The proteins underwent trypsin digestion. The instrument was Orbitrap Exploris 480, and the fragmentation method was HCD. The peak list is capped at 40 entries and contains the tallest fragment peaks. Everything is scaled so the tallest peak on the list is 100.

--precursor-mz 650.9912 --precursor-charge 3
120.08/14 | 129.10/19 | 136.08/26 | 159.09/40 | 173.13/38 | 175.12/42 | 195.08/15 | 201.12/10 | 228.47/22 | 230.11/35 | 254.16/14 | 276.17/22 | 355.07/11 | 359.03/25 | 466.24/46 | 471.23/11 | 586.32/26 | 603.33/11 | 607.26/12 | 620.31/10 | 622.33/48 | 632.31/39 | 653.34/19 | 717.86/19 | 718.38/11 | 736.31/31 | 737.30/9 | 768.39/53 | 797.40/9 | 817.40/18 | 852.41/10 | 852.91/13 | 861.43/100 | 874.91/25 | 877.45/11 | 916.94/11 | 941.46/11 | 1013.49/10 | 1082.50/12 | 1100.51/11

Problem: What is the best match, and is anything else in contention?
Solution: TQWTEFNGIRDYHKR (secure, 99%)

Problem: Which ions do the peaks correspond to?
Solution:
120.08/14 imm(F) | 129.10/19 ? | 136.08/26 imm(Y) | 159.09/40 imm(W) | 173.13/38 ? | 175.12/42 y1 | 195.08/15 ? | 201.12/10 ? | 228.47/22 ? | 230.11/35 b2 | 254.16/14 ? | 276.17/22 ? | 355.07/11 ? | 359.03/25 ? | 466.24/46 ? | 471.23/11 ? | 586.32/26 ? | 603.33/11 y4 | 607.26/12 ? | 620.31/10 ? | 622.33/48 ? | 632.31/39 ? | 653.34/19 y10++ | 717.86/19 y11++ | 718.38/11 ? | 736.31/31 ? | 737.30/9 ? | 768.39/53 y12++ | 797.40/9 ? | 817.40/18 ? | 852.41/10 y13-H2O++ | 852.91/13 y13-NH3++ | 861.43/100 y13++ | 874.91/25 ? | 877.45/11 ? | 916.94/11 y14-NH3++ | 941.46/11 ? | 1013.49/10 ? | 1082.50/12 ? | 1100.51/11 ?

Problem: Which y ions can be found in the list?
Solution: y1, y4, y10, y11, y12 and y13.